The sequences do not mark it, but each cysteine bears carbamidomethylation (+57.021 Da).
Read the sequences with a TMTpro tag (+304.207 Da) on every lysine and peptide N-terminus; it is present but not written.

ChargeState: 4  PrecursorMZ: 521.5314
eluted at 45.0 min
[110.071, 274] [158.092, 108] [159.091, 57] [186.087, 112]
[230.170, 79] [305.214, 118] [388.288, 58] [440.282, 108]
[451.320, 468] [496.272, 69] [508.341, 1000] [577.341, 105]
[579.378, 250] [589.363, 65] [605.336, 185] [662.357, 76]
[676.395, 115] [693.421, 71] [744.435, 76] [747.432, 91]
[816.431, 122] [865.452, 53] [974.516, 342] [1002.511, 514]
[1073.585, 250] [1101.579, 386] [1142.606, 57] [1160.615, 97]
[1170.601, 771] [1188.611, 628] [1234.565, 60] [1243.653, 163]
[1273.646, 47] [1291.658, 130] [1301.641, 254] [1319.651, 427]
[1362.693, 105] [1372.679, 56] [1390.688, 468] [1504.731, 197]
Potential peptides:
1) HYGPGWVSMANAGK [secure, 99%]
Elemental formula: C82[13C]14H145N21[15N]4O24S
Calculated mass: 2082.0966 Da
Bond coverage: 11 of 13
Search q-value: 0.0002
From protein: Peptidyl-prolyl cis-trans isomerase B (Ppib, P24368)
Protein positions: 132-145
Species: Rattus norvegicus
Observed mass: 2082.096 Da
Peak annotations:
[110.071, 274](imm(H)) [158.092, 108](internal-AN-CO) [159.091, 57](imm(W)) [186.087, 112](internal-AN)
[230.170, 79](n/a) [305.214, 118](tag ion) [388.288, 58](n/a) [440.282, 108](n/a)
[451.320, 468](y1) [496.272, 69](n/a) [508.341, 1000](y2) [577.341, 105](a2)
[579.378, 250](y3) [589.363, 65](n/a) [605.336, 185](b2) [662.357, 76](b3)
[676.395, 115](y4-NH3) [693.421, 71](y4) [744.435, 76](n/a) [747.432, 91](y5-NH3)
[816.431, 122](b5) [865.452, 53](n/a) [974.516, 342](a6) [1002.511, 514](b6)
[1073.585, 250](a7) [1101.579, 386](b7) [1142.606, 57](n/a) [1160.615, 97](a8)
[1170.601, 771](b8-H2O) [1188.611, 628](b8) [1234.565, 60](n/a) [1243.653, 163](n/a)
[1273.646, 47](n/a) [1291.658, 130](a9) [1301.641, 254](b9-H2O) [1319.651, 427](b9)
[1362.693, 105](a10) [1372.679, 56](b10-H2O) [1390.688, 468](b10) [1504.731, 197](b11)

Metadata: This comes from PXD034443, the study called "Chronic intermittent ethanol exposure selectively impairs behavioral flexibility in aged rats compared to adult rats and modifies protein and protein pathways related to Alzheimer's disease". Sample from Rattus norvegicus. The sample: material: hippocampus; time: young adult (8 weeks old at start); tmt mix: ethanol gavage and water gavage rats; fraction: 16. The protein sample was treated with trypsin for digestion. Recorded on Q Exactive HF.